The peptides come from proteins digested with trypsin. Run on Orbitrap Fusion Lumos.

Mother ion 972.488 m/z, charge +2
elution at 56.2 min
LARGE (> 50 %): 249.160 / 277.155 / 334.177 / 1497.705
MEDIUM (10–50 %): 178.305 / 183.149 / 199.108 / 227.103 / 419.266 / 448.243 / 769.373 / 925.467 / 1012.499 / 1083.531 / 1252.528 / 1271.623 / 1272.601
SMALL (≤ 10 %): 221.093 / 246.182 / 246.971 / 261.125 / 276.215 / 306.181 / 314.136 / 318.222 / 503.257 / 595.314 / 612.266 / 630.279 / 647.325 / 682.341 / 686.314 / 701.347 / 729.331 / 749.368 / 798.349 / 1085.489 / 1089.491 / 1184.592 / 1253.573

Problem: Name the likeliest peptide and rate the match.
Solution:
  LYGIPESTASGVSSFSDVK (confident, 99%)

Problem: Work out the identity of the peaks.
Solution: b3 334.177, y15 1497.705, a2 249.160, b2 277.155, y10 1012.499, y7 769.373, int(PE) 227.103, y13 1271.623, y9 925.467, y11 1083.531, int(PE-CO) 199.108, y4 448.243, int(PES) 314.136, y2 246.182, y6 682.341, y15^2 749.368, y12 1184.592, int(YG) 221.093, a3 306.181, y5 595.314